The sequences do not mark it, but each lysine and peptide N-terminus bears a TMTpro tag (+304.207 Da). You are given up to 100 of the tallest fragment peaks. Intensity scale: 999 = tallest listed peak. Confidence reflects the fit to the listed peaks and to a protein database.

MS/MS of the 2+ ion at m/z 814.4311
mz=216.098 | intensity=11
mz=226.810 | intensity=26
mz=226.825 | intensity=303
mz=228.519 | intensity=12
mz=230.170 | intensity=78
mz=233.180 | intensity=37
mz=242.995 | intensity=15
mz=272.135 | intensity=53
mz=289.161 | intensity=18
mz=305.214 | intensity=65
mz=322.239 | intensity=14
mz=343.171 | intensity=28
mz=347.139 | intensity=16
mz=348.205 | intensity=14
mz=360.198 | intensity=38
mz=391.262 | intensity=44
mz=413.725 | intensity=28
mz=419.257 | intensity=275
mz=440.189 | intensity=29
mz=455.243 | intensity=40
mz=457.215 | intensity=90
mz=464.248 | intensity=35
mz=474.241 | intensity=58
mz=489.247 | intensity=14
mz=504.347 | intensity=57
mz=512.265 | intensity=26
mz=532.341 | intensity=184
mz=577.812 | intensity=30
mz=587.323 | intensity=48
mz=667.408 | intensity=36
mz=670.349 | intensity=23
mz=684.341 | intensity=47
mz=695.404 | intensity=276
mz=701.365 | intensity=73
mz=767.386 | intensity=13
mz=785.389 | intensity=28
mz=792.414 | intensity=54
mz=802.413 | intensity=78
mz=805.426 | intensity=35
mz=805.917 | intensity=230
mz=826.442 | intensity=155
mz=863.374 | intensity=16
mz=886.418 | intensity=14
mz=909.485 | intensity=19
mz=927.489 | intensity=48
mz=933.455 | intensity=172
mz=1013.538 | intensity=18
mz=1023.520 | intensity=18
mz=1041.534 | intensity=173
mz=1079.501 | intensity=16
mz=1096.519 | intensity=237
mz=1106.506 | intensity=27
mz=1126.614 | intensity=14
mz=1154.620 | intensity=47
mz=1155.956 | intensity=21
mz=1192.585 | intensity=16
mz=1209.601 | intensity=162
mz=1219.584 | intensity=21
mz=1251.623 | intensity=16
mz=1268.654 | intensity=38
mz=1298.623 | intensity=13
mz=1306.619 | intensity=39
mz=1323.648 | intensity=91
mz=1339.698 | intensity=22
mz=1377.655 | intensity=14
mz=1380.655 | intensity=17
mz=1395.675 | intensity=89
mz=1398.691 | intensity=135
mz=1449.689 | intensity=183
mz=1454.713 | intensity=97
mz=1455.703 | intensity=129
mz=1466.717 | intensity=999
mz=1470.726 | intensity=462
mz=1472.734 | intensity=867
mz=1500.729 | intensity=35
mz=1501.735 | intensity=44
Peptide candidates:
- NLYMTNINANR	0.99
Formula: C63[13C]7H115N19[15N]2O21S
Calculated monoisotopic mass: 1626.8473 Da
Error: +0.2 ppm
Intensity explained: 42%
Bonds covered: 9 of 10
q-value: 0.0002
Precursor neutral mass: 1626.848 Da
Residues the ladder does not order: N10-R11
Matched peaks:
* 289.161 = y2
* 360.198 = y3
* 474.241 = y4
* 587.323 = y5
* 701.365 = y6
* 802.413 = y7
* 933.455 = y8
* 1096.519 = y9
* 1209.601 = y10
* 419.257 = b1
* 532.341 = b2
* 695.404 = b3
* 826.442 = b4
* 927.489 = b5
* 1041.534 = b6
* 1154.620 = b7
* 1268.654 = b8
* 1339.698 = b9
* 272.135 = y2-NH3
* 343.171 = y3-NH3
* 457.215 = y4-NH3
* 684.341 = y6-NH3
* 785.389 = y7-NH3
* 1079.501 = y9-NH3
* 1192.585 = y10-NH3
* 909.485 = b5-H2O
* 1023.520 = b6-H2O
* 1251.623 = b8-NH3
* 391.262 = a1
* 504.347 = a2
* 667.408 = a3
* 1013.538 = a6
* 805.426 = precursor-H2O(2+)
* 805.917 = precursor-NH3(2+)
* 216.098 = internal TN
* 347.139 = internal MTN
* 305.214 = tag ion

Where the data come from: Sample species: Bdellovibrio bacteriovorus HD100. Sample conditions: strain: HD100 and K-12 MG1655; material: cell pellet; genotype: wild type; medium: Ca/HEPES buffer. The proteins were cleaved with trypsin. For these measurements the instrument was Orbitrap Fusion Lumos.